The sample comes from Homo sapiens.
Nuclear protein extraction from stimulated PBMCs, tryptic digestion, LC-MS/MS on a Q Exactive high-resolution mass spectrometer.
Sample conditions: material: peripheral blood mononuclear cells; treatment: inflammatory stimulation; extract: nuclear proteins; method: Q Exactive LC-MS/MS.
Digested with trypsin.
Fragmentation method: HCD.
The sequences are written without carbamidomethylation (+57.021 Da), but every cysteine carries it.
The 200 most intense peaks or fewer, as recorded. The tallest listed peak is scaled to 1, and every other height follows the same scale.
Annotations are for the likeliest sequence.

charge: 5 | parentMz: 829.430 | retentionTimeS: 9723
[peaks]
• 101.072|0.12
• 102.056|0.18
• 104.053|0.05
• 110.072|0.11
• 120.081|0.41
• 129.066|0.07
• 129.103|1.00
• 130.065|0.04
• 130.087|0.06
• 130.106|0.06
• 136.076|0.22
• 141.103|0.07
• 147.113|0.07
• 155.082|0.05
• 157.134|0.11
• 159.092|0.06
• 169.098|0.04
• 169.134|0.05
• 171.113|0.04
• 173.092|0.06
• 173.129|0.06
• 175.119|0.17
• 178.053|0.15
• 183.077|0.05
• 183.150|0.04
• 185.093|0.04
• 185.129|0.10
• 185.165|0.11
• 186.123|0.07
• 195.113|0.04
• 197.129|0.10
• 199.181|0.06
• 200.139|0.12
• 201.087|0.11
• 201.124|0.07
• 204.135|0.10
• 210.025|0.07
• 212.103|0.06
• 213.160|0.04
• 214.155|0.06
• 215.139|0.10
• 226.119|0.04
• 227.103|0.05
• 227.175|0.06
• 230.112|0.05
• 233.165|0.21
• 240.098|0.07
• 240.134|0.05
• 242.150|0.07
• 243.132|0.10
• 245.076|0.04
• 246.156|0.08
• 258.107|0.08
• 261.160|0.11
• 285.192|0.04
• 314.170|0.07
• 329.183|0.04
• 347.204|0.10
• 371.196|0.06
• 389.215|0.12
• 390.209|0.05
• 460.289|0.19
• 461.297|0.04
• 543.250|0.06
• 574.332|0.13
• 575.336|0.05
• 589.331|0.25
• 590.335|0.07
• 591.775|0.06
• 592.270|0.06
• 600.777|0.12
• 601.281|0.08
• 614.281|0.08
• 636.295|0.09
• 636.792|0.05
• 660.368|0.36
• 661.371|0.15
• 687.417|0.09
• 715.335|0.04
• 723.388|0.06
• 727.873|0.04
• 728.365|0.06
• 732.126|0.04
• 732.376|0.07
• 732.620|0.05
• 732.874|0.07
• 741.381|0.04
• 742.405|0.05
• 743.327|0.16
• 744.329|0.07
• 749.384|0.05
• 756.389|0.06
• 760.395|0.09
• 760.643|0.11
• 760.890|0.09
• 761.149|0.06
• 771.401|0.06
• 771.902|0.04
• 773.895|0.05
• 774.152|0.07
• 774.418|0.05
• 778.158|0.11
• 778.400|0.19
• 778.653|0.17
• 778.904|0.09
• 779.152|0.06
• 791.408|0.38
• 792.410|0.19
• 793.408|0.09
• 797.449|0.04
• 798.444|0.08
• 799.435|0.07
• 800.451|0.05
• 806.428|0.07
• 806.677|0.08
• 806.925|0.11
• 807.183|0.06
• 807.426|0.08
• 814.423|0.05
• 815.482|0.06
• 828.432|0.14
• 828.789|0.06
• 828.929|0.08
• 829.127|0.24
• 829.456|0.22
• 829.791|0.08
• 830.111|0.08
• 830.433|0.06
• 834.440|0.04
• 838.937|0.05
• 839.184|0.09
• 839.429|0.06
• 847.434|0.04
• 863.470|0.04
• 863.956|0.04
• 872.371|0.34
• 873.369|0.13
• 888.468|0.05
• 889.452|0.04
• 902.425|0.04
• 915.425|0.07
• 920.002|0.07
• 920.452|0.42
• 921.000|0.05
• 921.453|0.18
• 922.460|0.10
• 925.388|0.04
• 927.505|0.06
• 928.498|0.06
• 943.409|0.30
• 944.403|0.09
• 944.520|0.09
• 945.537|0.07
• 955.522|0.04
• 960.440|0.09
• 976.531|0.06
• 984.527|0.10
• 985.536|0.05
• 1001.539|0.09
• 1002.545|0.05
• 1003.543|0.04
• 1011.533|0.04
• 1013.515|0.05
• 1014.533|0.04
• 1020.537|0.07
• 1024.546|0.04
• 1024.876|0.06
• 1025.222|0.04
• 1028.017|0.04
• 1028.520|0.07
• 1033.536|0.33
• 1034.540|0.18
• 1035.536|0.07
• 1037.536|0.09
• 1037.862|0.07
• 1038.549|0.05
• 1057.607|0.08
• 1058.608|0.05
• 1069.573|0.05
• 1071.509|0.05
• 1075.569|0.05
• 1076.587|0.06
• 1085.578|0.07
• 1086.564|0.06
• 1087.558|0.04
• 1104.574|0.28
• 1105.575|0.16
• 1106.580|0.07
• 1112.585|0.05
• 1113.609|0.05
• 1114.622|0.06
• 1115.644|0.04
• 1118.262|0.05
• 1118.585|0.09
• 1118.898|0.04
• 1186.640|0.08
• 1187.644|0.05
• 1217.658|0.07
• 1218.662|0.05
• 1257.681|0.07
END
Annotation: 101.072 -> immonium Q, 102.056 -> a1, 104.053 -> immonium M, 175.119 -> y1, 246.156 -> y2, 314.170 -> internal-EAL, 329.183 -> internal-EAK, 347.204 -> y3, 371.196 -> internal-EQL, 460.289 -> y4, 543.250 -> b4, 589.331 -> y5, 590.335 -> y5 isotope, 591.775 -> b10-H2O^2+, 600.777 -> b10^2+, 601.281 -> b10^2+ isotope, 636.295 -> b11^2+, 636.792 -> b11^2+ isotope, 660.368 -> y6, 661.371 -> y6 isotope, 715.335 -> a6, 728.365 -> b19^3+, 743.327 -> b6, 744.329 -> b6 isotope, 749.384 -> b13^2+, 791.408 -> y7, 792.410 -> y7 isotope, 793.408 -> y7 2nd isotope, 847.434 -> b22^3+, 872.371 -> b7, 873.369 -> b7 isotope, 920.452 -> y8, 921.453 -> y8 isotope, 922.460 -> y8 2nd isotope, 943.409 -> b8, 1013.515 -> b26^3+, 1024.546 -> y27^3+, 1024.876 -> y27^3+ isotope, 1028.017 -> b18^2+, 1028.520 -> b18^2+ isotope, 1033.536 -> y9, 1034.540 -> y9 isotope, 1035.536 -> y9 2nd isotope, 1071.509 -> b9, 1086.564 -> y10-H2O, 1087.558 -> y10-H2O isotope, 1104.574 -> y10, 1105.575 -> y10 isotope, 1106.580 -> y10 2nd isotope, 1217.658 -> y11, 1218.662 -> y11 isotope
Peptide candidates:
#1 ERQEAEEAKEALLQASRDQKKTQEQLALEMAELTAR selected as M+1 (fairly confident)
Monoisotopic mass: 4141.1073 Da
Matched intensity: 35%
Precursor neutral mass: 4142.114 Da (M+1 peak)
Residues the ladder does not order: E1-E4, A5-E6, Q14-D18, K20-T22, Q23-Q25